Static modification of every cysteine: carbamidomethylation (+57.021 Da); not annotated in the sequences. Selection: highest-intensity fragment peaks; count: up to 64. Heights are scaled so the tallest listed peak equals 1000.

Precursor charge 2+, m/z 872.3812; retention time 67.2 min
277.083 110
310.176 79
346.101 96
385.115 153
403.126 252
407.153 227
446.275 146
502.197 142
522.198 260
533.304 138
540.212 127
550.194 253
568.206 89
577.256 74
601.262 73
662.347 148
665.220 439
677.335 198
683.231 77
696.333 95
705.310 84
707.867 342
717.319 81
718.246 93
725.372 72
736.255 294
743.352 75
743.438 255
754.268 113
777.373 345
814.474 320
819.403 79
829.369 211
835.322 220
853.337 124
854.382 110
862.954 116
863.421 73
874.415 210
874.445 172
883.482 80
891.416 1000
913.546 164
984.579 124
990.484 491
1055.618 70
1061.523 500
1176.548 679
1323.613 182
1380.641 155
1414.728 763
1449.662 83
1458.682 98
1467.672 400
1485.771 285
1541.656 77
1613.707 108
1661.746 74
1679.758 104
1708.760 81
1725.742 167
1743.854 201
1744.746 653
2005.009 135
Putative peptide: EM[Oxidation]SGFDAVNDESWLK
Posterior probability: 99%
Mods: oxidation on M2
Elemental formula: C75H110N18O28S
Precursor mass error: +1.2 ppm
Share of listed intensity explained: 51%
Residues whose order the peaks leave open: E1-M2, W13-K15
Fragment annotation: [(277.083, "b2"), (346.101, "b3-H2O"), (403.126, "b4-H2O"), (407.153, "internal SGFD"), (446.275, "y3"), (533.304, "y4"), (540.212, "a5"), (550.194, "b5-H2O"), (568.206, "b5"), (662.347, "y5"), (665.220, "b6-H2O"), (683.231, "b6"), (736.255, "b7-H2O"), (754.268, "b7"), (777.373, "y6"), (835.322, "b8-H2O"), (853.337, "b8"), (891.416, "y7"), (990.484, "y8"), (1061.523, "y9"), (1176.548, "y10"), (1323.613, "y11"), (1380.641, "y12"), (1449.662, "y13-H2O"), (1467.672, "y13")]

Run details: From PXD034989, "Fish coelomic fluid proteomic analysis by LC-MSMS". The protease here was trypsin. Mass spectrometer used: timsTOF Pro.